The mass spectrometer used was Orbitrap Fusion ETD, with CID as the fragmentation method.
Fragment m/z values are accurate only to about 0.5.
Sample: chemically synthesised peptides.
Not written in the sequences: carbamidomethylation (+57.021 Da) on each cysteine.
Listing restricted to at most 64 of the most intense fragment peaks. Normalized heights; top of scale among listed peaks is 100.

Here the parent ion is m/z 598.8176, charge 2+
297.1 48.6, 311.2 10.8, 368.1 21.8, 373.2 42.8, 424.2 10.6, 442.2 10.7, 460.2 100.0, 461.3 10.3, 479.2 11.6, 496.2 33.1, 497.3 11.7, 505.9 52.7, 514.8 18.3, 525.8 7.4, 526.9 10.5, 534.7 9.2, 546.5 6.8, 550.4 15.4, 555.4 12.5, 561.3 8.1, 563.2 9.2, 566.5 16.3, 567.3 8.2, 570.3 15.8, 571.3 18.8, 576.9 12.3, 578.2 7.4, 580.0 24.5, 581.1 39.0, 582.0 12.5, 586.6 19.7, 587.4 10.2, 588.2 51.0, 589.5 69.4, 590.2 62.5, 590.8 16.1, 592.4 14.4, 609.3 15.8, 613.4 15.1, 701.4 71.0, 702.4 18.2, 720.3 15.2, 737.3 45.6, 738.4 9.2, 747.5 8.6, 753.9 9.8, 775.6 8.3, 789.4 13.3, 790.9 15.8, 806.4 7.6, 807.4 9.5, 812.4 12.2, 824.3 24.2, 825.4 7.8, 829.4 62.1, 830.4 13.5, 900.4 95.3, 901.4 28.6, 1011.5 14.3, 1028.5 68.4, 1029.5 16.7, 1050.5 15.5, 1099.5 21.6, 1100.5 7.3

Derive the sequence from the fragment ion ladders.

Since the precursor at m/z 598.8176 has charge 2+, its neutral mass is 1195.621 Da.

y-ion series, C-terminus onward, starting at 19.018 (water plus a proton):
y? 373.2: +354.2 = a gap that this step does not resolve
y? 460.2: +87.0 = S
y? 588.2: +128.0 = K/Q
y? 701.4: +113.2 = L/I
y? 829.4: +128.0 = K/Q
y? 900.4: +71.0 = A
y? 1028.5: +128.1 = K/Q
y? 1099.5: +71.0 = A
From the end of the y ladder to the whole peptide (MH+): 97.1 = P

The b-ion series, read from the N-terminus, with a start of 1.007 (one proton):
b? 297.1: +296.1 = a gap that this step does not resolve
b? 368.1: +71.0 = A
b? 496.2: +128.1 = K/Q
b? 609.3: +113.1 = L/I
b? 737.3: +128.0 = K/Q
b? 824.3: +87.0 = S
b? 1050.5: +226.2 = possibly E + P, or L/I + L/I
Last b -> MH+ - H2O (whole peptide): 128.1 = K/Q

Putting the steps together: PA(K/Q)A(K/Q)L(K/Q)S[gap 226.2](K/Q). This is not a full sequence. Read L as L or I.

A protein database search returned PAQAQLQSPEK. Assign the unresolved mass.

Gap 226.2 -> PE (226.095)
The whole peptide comes to 1195.620 Da, against 1195.621 measured.

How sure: very strong
Identified fragments:
b3	297.1
b4	368.1
y3	373.2
y4-H2O	442.2
y4	460.2
y4 M+1	461.3
b5-NH3	479.2
b5	496.2
b5 M+1	497.3
y9^2+	514.8
y10^2+	550.4
y5-H2O	570.3
y5-NH3	571.3
y5	588.2
precursor-H2O^2+	589.5
b6-NH3	592.4
b6	609.3
y6	701.4
y6 M+1	702.4
b7-NH3	720.3
b7	737.3
b7 M+1	738.4
b8-H2O	806.4
b8-NH3	807.4
y7-NH3	812.4
b8	824.3
b8 M+1	825.4
y7	829.4
y7 M+1	830.4
y8	900.4
y8 M+1	901.4
y9-NH3	1011.5
y9	1028.5
y9 M+1	1029.5
b10	1050.5
y10	1099.5
y10 M+1	1100.5